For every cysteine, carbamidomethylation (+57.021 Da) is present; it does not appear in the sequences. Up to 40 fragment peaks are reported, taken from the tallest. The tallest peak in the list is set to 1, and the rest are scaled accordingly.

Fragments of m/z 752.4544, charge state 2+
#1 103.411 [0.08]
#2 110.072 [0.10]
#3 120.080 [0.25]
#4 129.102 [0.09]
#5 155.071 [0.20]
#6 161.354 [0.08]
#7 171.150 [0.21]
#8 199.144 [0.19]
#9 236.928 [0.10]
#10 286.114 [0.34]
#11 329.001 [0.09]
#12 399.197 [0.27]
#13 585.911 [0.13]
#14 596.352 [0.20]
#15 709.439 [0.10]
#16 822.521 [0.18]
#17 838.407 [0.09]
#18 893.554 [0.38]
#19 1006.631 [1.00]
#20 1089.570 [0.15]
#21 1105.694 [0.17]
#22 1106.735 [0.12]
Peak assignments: y(5) 596.352, y(6) +L 709.439, y(7) +I 822.521, y(8) +A 893.554, y(9) +L 1006.631, y(10) +V 1105.694, b(3) +NGN 286.114, b(4) +L 399.197
Assignment: NGNLVLAILPQVRP
Estimated probability: 0.99
Formula: C68H118N20O18; Precursor mass error: +0.6 ppm; Bond coverage: 7 of 13; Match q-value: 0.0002

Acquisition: Cleavage enzyme: trypsin. Instrument used: Orbitrap Fusion. Note that fragments of known charge are reported as if singly charged.